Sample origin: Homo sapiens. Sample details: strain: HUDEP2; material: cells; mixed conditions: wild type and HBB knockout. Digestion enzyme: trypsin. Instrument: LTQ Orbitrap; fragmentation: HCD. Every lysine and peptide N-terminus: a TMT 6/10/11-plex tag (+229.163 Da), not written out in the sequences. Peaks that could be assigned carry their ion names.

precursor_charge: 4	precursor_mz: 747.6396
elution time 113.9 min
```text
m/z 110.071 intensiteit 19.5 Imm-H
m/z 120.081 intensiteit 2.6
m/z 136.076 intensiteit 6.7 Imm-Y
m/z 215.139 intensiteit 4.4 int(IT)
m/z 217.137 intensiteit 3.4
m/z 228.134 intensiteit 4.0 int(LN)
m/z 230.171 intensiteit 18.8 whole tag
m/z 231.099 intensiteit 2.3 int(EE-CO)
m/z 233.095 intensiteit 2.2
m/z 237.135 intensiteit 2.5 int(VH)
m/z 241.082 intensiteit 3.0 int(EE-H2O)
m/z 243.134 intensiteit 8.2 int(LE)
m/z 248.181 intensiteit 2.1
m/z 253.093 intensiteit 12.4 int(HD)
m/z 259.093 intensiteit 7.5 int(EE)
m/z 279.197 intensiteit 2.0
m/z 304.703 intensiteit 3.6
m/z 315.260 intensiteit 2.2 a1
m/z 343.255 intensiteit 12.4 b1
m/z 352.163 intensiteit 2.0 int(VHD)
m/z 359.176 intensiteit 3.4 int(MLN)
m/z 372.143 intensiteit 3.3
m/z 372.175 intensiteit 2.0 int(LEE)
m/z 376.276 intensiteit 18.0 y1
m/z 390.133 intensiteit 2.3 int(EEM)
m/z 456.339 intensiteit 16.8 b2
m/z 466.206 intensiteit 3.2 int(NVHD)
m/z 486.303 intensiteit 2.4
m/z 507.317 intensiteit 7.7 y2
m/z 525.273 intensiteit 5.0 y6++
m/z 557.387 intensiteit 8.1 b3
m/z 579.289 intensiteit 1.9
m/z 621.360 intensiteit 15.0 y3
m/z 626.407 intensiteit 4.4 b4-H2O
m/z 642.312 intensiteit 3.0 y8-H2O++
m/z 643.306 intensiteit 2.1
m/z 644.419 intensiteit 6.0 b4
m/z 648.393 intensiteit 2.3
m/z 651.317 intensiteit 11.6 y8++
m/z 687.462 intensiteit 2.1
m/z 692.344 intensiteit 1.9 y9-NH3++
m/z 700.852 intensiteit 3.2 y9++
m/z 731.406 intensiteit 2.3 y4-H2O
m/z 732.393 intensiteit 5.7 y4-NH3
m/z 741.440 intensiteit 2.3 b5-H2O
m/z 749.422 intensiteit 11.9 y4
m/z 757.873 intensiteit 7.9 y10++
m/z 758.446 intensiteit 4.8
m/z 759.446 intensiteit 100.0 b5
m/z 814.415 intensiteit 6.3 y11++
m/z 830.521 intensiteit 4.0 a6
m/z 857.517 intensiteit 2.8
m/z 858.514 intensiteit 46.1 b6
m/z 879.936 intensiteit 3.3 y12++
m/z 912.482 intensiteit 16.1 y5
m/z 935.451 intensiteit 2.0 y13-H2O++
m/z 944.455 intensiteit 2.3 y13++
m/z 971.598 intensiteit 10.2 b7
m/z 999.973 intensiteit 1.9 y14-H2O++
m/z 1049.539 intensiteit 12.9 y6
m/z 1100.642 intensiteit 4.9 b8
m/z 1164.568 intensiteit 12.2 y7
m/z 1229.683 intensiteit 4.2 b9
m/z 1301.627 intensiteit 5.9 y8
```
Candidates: {"LITSDVLEEMLNVHDHYQNMK": "secure, 99%"}
Modifications: only the fixed ones
Formula: C125[13C]8H213N31[15N]2O40S2
Monoisotopic mass: 2986.5298 Da
Error: -0.2 ppm
Share of listed intensity explained: 93%
Cleavages seen: 20 of 20
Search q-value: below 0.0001
Organism: Homo sapiens
Observed mass: 2986.529 Da
Order not fixed by the main ion series: none